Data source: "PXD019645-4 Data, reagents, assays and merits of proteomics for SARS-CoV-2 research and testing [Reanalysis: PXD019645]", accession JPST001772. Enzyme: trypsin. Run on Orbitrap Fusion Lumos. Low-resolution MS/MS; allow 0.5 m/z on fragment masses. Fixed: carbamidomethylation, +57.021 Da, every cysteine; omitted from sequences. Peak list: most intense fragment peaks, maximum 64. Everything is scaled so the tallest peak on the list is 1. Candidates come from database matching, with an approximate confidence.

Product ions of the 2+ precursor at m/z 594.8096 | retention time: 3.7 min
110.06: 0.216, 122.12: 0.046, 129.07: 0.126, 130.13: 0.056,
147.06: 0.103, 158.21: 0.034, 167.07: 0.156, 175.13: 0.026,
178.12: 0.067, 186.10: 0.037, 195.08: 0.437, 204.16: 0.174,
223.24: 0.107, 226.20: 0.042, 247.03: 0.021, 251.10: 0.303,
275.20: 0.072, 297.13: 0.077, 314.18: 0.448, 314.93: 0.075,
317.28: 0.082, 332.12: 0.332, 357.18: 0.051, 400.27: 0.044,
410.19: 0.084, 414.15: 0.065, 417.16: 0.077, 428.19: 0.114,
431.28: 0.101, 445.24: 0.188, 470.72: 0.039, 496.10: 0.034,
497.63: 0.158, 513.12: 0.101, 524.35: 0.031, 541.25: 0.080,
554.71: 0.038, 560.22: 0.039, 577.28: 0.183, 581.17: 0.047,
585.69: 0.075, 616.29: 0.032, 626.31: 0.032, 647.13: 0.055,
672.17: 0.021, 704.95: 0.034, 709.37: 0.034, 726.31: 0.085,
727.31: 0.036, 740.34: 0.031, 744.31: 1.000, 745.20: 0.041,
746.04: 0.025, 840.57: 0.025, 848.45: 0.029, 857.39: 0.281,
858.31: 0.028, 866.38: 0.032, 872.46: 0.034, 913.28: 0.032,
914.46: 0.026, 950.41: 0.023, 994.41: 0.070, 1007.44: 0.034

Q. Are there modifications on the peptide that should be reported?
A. Negative.

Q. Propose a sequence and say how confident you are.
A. GHHLPSENLGK 99%

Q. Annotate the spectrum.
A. 110.06 is immonium H | 129.07 is y1-H2O+ | 147.06 is y1+ | 167.07 is a2+ | 186.10 is y2-H2O+ | 195.08 is b2+ | 204.16 is y2+ | 314.18 is b3-H2O+ | 317.28 is y3+ | 332.12 is b3+ | 414.15 is y4-NH3+ | 417.16 is a4+ | 431.28 is y4+ | 445.24 is b4+ | 497.63 is y9++ | 524.35 is b5-H2O+ | 560.22 is y5+ | 726.31 is y7-H2O+ | 740.34 is b7-H2O+ | 744.31 is y7+ | 745.20 is y7+ isotope | 857.39 is y8+ | 858.31 is y8+ isotope | 872.46 is b8+

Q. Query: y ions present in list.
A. y1, y2, y3, y4, y5, y7, y8 and y9.

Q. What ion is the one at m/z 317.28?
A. That peak, m/z 317.28, is y3+: the last 3 residues (LGK), charge 1+.